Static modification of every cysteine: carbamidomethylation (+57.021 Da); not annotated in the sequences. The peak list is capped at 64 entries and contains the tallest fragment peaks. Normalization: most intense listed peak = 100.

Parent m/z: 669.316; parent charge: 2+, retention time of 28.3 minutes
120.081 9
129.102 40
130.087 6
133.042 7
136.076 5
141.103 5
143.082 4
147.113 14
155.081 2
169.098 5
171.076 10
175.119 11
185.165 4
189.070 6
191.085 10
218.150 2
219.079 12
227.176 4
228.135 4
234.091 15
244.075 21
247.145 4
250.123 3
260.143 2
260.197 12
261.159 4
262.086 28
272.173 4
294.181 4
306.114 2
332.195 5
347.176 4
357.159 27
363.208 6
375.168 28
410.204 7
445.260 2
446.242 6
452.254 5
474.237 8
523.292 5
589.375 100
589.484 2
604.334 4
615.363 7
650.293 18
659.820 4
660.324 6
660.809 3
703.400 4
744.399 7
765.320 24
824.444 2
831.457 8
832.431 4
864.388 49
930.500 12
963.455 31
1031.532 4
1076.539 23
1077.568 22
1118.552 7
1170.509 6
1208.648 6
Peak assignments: y(1) +R at 175.119 | y(5) at 650.293 | y(6) +D at 765.320 | y(7) +V at 864.388 | y(8) +V at 963.455 | y(9) +L at 1076.539 | b(2) +CT at 262.086 | b(3) +L at 375.168 | b(4) +V at 474.237 | b(2)-H2O at 244.075 | b(3)-H2O at 357.159 | a(1) at 133.042 | a(2) at 234.091 | a(3) at 347.176 | a(4) at 446.242
Candidate peptides:
  CTLVVDSQMER	0.99
Theoretical neutral mass: 1336.6115 Da
Bond coverage: 6 of 10
Observed mass: 1336.617 Da
Residues whose order the peaks leave open: C1-T2, S7-E10

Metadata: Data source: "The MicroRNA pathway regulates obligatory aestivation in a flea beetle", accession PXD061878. The sample derives from Psylliodes chrysocephalus. Recorded for this sample: material: whole body, adult females (pool of 4). The peptides come from proteins digested with trypsin. Tandem mass spectra were obtained on Q Exactive by means of HCD fragmentation.